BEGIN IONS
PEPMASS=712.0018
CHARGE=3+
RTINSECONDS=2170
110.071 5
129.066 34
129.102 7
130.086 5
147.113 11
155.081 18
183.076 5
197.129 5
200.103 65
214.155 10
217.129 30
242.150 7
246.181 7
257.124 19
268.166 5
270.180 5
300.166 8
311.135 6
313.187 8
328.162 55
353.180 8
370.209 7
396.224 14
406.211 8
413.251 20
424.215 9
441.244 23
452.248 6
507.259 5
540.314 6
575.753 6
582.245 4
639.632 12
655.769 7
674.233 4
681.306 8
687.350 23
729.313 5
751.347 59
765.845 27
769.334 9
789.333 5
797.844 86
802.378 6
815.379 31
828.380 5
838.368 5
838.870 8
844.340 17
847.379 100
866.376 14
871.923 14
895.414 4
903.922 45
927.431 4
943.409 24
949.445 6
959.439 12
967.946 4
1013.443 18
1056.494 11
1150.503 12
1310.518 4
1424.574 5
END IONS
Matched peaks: 147.11: y1 +K, 246.18: y2 +V, 406.21: y3 +C[+57.0215], 507.26: y4 +T, 751.35: y6 +PM[+15.9949], 866.38: y7 +D, 1013.44: y8 +F, 1150.50: y9 +H, 575.75: y9²⁺, 655.77: y10²⁺ +C[+57.0215], 1424.57: y11 +N, 769.33: y12²⁺ +I, 797.84: y13²⁺ +G, 847.38: y14²⁺ +V, 903.92: y15²⁺ +I, 967.95: y16²⁺ +Q, 129.07: b2 +AG, 200.10: b3 +A, 328.16: b4 +Q, 441.24: b5 +I, 540.31: b6 +V, 129.10: y1-H2O, 130.09: y1-NH3, 687.35: y6-CH4SO, 802.38: y7-CH4SO, 949.45: y8-CH4SO, 765.85: y13-CH4SO²⁺, 789.33: y13-NH3²⁺, 815.38: y14-CH4SO²⁺, 838.37: y14-H2O²⁺, 838.87: y14-NH3²⁺, 871.92: y15-CH4SO²⁺, 895.41: y15-NH3²⁺, 959.44: y16-NH3²⁺, 311.14: b4-NH3, 424.22: b5-NH3, 300.17: a4, 413.25: a5, 214.16: internal QI-CO, 242.15: internal QI, 257.12: internal GAQ, 270.18: internal IVG, 313.19: internal AQI, 370.21: internal GAQI, 110.07: Imm-H
First choice: AGAQIVGINC[+57.0215]HFDPM[+15.9949]TC[+57.0215]VK
Estimated probability: 99%
Elemental formula: C90H144N26O28S3 | Monoisotopic mass: 2132.9806 Da | Bond coverage: 16 of 18 | Neutral mass: 2132.984 Da | Order not shown by the fragments: A1-G2, P14-M15

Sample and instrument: Sample organism: Scophthalmus maximus. Experimental condition: material: liver lipid droplets; time: 48 hours post-injection; treatment: PBS injection (control). For digestion, trypsin was used. Tandem mass spectra were obtained on Q Exactive HF by means of HCD fragmentation.